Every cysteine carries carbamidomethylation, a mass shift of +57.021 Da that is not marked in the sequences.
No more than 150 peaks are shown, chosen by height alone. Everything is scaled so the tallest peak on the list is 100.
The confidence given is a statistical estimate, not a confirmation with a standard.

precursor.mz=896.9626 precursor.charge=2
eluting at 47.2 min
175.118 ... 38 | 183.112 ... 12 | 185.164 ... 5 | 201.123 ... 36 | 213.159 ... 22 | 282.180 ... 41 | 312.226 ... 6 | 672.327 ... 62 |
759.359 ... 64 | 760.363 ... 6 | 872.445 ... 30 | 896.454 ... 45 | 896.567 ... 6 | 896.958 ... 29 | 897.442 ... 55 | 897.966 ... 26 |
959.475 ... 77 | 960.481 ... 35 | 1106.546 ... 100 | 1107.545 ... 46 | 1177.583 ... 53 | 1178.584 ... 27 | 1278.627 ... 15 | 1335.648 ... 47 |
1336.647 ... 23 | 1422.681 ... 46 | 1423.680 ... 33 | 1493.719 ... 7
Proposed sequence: VTVASGTAFSLSPEAAER - 0.99
PTMs: none | Chemical formula: C77H125N21O28 | Monoisotopic mass: 1791.9003 Da | Error: +5.8 ppm | Intensity explained: 83% | Measured neutral mass: 1791.911 Da
Ions assigned: 175.118 is y1, 672.327 is y6, 759.359 is y7, 872.445 is y8, 959.475 is y9, 1106.546 is y10, 1177.583 is y11, 1278.627 is y12, 1335.648 is y13, 1422.681 is y14, 1493.719 is y15, 201.123 is b2, 183.112 is b2-18, 282.180 is b3-18, 896.958 is precursor^2, 760.363 is y7 M+1, 960.481 is y9 M+1, 1107.545 is y10 M+1, 1178.584 is y11 M+1, 1336.647 is y13 M+1, 1423.680 is y14 M+1

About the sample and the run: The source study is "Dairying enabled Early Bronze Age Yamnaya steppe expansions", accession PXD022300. Sample conditions: organism: Homo sapiens; material: dental calculus (ancient). Digestion: trypsin. Note that the instrument was Q Exactive HF.